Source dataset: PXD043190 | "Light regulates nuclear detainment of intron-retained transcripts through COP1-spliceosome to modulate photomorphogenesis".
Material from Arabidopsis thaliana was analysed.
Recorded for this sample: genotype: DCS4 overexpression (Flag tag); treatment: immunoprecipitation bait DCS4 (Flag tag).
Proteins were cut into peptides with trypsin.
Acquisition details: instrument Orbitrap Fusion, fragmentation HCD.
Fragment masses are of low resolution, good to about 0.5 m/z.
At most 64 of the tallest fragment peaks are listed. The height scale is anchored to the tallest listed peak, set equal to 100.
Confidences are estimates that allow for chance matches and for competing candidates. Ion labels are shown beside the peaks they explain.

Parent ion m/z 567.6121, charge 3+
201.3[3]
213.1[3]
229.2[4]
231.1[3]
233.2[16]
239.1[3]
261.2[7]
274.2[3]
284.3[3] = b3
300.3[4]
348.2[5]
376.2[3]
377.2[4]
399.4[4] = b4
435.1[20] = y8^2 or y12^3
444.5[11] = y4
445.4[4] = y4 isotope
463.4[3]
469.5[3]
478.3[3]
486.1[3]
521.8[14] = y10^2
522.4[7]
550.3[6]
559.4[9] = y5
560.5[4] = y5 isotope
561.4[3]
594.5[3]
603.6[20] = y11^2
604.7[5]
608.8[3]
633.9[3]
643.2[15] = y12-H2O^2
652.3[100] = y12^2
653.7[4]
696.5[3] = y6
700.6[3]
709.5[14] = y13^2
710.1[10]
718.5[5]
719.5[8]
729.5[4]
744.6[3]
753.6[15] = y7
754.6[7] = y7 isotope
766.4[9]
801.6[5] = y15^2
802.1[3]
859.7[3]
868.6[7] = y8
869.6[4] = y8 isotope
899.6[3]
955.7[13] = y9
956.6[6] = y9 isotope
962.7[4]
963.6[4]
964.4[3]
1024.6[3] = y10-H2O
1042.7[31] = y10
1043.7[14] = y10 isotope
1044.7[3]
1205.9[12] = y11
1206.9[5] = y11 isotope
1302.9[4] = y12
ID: VALDPYSSDGHDGIVR
How sure: 0.99
Calculated mass: 1699.8166 Da
Error: -1.2 ppm
Explained intensity: 67%
Bond coverage: 11 of 15
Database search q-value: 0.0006
Neutral mass: 1699.814 Da
Residues the ladder does not order: A2-L3, G13-R16